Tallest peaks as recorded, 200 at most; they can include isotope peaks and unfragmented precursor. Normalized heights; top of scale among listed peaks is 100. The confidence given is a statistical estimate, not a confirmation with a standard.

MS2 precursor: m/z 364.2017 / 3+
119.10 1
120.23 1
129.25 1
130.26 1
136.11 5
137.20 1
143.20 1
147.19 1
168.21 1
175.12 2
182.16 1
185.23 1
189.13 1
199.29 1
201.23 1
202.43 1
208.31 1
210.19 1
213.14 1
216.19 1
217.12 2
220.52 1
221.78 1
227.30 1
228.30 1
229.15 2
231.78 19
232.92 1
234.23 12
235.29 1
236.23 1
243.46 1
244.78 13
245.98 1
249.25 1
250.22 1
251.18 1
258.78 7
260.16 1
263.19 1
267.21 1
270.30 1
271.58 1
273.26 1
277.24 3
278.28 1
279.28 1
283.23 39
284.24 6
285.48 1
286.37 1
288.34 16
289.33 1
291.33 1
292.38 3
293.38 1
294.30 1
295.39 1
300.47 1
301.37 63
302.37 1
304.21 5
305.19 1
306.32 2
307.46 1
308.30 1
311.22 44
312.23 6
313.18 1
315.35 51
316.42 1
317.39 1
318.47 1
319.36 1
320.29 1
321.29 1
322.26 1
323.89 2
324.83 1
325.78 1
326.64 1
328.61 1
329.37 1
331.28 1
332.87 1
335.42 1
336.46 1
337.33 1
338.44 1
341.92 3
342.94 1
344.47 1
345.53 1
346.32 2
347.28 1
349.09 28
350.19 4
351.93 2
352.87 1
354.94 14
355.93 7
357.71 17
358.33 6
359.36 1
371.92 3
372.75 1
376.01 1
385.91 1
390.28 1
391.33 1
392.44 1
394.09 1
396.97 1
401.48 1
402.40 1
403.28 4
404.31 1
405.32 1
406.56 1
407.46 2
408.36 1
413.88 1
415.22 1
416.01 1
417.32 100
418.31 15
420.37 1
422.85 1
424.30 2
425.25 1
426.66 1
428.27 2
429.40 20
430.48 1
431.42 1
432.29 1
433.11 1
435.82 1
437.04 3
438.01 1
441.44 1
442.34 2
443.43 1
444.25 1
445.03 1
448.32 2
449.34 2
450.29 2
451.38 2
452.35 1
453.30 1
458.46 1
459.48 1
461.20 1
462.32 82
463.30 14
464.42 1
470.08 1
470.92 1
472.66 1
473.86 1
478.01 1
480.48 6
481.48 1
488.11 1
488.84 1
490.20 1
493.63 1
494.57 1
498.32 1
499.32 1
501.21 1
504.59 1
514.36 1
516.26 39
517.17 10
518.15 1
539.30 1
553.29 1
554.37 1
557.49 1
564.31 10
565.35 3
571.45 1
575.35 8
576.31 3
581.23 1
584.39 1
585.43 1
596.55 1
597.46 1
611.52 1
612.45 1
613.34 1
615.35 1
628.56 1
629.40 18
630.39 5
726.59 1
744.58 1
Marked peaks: 234.23 is y2; 349.09 is y3; 462.32 is y4; 231.78 is y4^2; 575.35 is y5; 480.48 is y8^2; 403.28 is b3; 516.26 is b4; 258.78 is b4^2; 629.40 is b5; 315.35 is b5^2; 371.92 is b6^2; 429.40 is b7^2; 217.12 is y2-NH3; 306.32 is b5-H2O^2; 288.34 is y5^2 or b2; 350.19 is y3+i; 404.31 is b3+i; 463.30 is y4+i; 517.17 is b4+i; 576.31 is y5+i; 630.39 is b5+i
Call: MRDILLDSK
Reliability: almost certain, 99%
Other candidates: none in contention
PTMs: none
Chemical formula: C46H83N13O15S
Matched intensity: 42%
Backbone bonds with an ion: 6 of 8
Observed mass: 1089.583 Da
Residues the ladder does not order: R2-D3, S8-K9

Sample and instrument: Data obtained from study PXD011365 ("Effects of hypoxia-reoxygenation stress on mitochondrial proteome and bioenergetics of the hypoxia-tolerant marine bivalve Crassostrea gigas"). Taxon: Magallana gigas. The sample was digested using trypsin. Fragment tolerance: 0.5 m/z.